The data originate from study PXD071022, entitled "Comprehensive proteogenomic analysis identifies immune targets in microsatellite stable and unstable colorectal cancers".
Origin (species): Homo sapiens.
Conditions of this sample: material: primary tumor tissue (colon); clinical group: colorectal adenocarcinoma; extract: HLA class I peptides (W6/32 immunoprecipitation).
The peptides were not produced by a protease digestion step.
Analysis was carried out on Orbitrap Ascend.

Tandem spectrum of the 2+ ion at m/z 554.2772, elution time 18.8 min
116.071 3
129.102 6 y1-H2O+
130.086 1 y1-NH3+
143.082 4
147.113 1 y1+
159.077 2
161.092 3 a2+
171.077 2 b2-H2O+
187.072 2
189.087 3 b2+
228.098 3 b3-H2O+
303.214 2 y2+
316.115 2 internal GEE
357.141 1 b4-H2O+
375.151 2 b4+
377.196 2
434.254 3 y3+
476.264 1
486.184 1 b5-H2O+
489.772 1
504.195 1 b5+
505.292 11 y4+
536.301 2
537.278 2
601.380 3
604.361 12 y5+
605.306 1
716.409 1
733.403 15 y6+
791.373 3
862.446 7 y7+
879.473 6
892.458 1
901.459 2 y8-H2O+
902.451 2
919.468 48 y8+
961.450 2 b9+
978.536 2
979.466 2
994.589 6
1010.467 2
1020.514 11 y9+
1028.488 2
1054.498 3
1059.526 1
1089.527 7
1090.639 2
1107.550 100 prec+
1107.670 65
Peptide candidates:
* STGEEVAMRK, probability 0.99
Mods: none; Molecular formula: C44H78N14O17S; Calculated monoisotopic mass: 1106.5390 Da; Precursor error: +0.8 ppm; Cleavages seen: 9 of 9; Source protein: Prelamin-A/C (LMNA, P02545); Position in protein: 533-542; Species: Homo sapiens; Residues whose order the peaks leave open: none
Looks chimeric with: KVYDKAINR (2+, m/z 553.82): 601.380 = y5+, 716.409 = y6+, 879.473 = y7+, 978.536 = y8+